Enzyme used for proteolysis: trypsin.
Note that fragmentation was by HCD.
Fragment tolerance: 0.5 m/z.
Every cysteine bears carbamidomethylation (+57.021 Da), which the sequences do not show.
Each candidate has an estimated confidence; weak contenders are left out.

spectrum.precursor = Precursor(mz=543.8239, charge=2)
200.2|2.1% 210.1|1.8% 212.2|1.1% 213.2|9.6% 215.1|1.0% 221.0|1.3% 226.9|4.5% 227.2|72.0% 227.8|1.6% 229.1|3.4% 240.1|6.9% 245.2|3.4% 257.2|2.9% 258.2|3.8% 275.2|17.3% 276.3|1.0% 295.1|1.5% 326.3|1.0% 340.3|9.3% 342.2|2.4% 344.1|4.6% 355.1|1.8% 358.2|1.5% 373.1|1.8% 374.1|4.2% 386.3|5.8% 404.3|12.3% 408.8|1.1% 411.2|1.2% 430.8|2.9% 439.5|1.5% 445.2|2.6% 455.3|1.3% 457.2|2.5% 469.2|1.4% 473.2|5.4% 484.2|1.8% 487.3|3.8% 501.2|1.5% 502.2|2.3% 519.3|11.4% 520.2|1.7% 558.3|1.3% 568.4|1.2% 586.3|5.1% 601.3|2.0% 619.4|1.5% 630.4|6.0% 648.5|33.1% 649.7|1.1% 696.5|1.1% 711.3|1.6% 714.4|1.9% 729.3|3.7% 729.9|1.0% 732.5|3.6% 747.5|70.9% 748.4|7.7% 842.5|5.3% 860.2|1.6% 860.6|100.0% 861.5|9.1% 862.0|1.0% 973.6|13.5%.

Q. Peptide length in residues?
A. The peptide is 9 residues long.

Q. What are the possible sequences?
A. ILIVEDEKK
Probability: 0.99

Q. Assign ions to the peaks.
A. 227.2 -> b_2 | 257.2 -> y_2-H2O | 258.2 -> y_2-NH3 | 275.2 -> y_2 | 340.3 -> b_3 | 386.3 -> y_3-H2O | 404.3 -> y_3 | 430.8 -> y_7 2+ | 487.3 -> y_8 2+ | 502.2 -> y_4-NH3 | 519.3 -> y_4 | 520.2 -> y_4 isotope | 630.4 -> y_5-H2O | 648.5 -> y_5 | 729.3 -> y_6-H2O | 747.5 -> y_6 | 748.4 -> y_6 isotope | 842.5 -> y_7-H2O | 860.6 -> y_7 | 861.5 -> y_7 isotope | 973.6 -> y_8

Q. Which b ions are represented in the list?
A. b2 and b3.